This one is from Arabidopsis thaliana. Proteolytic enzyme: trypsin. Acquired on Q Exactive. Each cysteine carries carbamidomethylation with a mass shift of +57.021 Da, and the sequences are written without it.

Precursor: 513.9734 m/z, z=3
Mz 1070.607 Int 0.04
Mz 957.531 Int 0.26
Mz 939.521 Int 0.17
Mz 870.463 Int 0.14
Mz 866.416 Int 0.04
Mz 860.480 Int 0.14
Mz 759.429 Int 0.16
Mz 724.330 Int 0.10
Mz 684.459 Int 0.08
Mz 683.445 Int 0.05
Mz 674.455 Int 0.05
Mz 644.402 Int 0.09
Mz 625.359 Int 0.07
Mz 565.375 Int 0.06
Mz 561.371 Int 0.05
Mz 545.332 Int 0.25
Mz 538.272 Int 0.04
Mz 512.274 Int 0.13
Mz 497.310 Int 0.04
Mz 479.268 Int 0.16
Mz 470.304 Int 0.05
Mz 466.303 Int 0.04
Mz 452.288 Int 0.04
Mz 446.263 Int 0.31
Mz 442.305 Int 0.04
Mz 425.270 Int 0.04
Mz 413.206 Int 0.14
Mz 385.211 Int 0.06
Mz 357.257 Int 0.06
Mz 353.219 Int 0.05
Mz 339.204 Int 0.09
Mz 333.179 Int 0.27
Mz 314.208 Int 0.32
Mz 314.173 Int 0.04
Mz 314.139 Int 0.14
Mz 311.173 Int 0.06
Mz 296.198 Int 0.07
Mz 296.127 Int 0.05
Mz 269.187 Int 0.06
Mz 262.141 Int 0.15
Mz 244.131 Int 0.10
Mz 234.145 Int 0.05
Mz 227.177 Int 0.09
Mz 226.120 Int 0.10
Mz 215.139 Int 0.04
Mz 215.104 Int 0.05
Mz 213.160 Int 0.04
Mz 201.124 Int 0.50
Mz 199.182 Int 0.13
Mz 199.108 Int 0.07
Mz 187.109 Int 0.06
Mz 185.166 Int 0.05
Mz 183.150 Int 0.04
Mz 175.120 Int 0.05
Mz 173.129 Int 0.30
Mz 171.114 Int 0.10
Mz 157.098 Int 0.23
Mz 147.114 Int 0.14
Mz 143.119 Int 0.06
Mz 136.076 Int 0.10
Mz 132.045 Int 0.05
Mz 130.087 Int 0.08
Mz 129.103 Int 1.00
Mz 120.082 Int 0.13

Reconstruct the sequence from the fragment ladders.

The precursor at m/z 513.9734, charge 3+, has a neutral mass of 1538.898 Da.

y ions in order from the C-terminus, measured from water plus a proton (19.018):
y1 147.114: +128.096 = K
y2 262.141: +115.027 = D
y3 333.179: +71.038 = A
y4 446.263: +113.084 = L/I
y5 545.332: +99.069 = V
y6 644.402: +99.070 = V
y7 759.429: +115.027 = D
y8 860.480: +101.051 = T
y9 957.531: +97.051 = P
y10 1070.607: +113.076 = L/I
End of the y ladder to MH+: 469.30 = residues left unassigned

b series, read from the N-terminus, beginning at a proton (1.007):
b? 157.098: +156.091 = tentatively R, or G + V, order unknown
b? 244.131: +87.033 = S
b? 470.304: +226.173 = perhaps L/I + L/I

Putting the steps together: <156.091>S<226.173>LPTDVVLADK. This is not a full sequence. L = Leu or Ile.

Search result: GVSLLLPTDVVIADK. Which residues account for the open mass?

GV accounts for the 156.091 gap (calc. 156.090).
LL accounts for the 226.173 gap (calc. 226.168).
Total: 1538.892 Da calculated, 1538.898 Da from the precursor.

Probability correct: 99%
Matched peaks: 129.103 [a2], 130.087 [y1-17], 147.114 [y1], 157.098 [b2], 171.114 [int. PT-28], 173.129 [int. SL-28], 185.166 [int. VI-28], 187.109 [int. VS], 199.108 [int. PT], 199.182 [int. LL-28], 201.124 [int. SL], 213.160 [int. VI], 215.104 [int. DV], 226.120 [b3-18], 227.177 [int. LL], 244.131 [b3], 262.141 [y2], 296.127 [int. PTD-18], 296.198 [int. SLL-18], 314.139 [int. PTD], 314.173 [int. DVV], 314.208 [int. SLL], 333.179 [y3], 339.204 [b4-18], 413.206 [int. PTDV], 442.305 [a5], 446.263 [y4], 452.288 [b5-18], 470.304 [b5], 479.268 [y9^2+], 512.274 [int. PTDVV], 545.332 [y5], 565.375 [b6-18], 625.359 [int. PTDVVI], 644.402 [y6], 759.429 [y7], 860.480 [y8], 939.521 [y9-18], 957.531 [y9], 1070.607 [y10]